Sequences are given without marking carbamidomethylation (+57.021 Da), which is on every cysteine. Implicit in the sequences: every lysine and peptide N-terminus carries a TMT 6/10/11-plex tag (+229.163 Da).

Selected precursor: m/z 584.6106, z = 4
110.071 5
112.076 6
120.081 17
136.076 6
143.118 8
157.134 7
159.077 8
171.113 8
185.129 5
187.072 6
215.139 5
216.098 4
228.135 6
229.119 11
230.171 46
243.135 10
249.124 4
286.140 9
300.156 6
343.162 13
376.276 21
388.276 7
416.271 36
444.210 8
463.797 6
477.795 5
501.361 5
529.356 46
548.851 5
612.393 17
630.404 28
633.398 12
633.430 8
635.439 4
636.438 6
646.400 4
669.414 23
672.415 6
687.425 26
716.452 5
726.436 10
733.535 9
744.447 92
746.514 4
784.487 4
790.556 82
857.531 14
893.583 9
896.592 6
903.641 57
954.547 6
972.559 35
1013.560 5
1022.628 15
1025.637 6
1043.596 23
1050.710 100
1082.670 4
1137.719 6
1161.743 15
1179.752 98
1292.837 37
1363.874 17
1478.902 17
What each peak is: y5 (1050.710), y6 (1179.752), b6 (744.447), y3 (790.556), y4 (903.641), b3 (529.356), cleaved tag (230.171), y7 (1292.837), b2 (416.271), b8 (972.559), b4 (630.404), b5 (687.425), b5-H2O (669.414), b9 (1043.596), y1 (376.276), b4-H2O (612.393), y8 (1363.874), y9 (1478.902), imm F (120.081), y6-H2O (1161.743), b7 (857.531), int GGLD (343.162), int LD (229.119), int LE (243.135), b6-H2O (726.436), y2 (733.535), int GLD (286.140), int TG (159.077), int GL (171.113), int GL-CO (143.118), a2 (388.276), int AL-CO (157.134), int LDA (300.156), b8-H2O (954.547), int DA (187.072), int GGL (228.135), int LT (215.139), int AL (185.129), a6 (716.452), a3 (501.361), int TGG (216.098)
Best match: SVLTGGLDALEFIGKK (0.99)
Modifications: only the fixed ones
Formula: C99[13C]12H186N21[15N]3O29
Precursor error: +0.1 ppm
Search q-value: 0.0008
Species: Homo sapiens
Precursor neutral mass: 2334.413 Da
Order not fixed by the main ion series: S1-V2

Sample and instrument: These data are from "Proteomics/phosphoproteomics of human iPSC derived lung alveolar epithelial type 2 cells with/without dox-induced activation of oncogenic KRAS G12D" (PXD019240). The sample was obtained from Homo sapiens. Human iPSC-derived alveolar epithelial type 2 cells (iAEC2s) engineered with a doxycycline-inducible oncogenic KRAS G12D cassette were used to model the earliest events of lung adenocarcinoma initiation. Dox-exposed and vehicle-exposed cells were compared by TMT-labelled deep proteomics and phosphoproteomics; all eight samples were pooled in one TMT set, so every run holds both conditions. Recorded for this sample: strain: iPSC line with NKX2-1 GFP and SFTPC tdTomato reporters; material: iPSC-derived alveolar epithelial type 2 cells; genotype: doxycycline-inducible KRAS G12D in AAVS1; extract: whole proteome; tmt mix: doxycycline vs vehicle. Proteins were digested with trypsin. The mass spectrometer was Q Exactive HF-X. Fragment peaks have been charge-reduced to 1+ wherever their charge could be determined.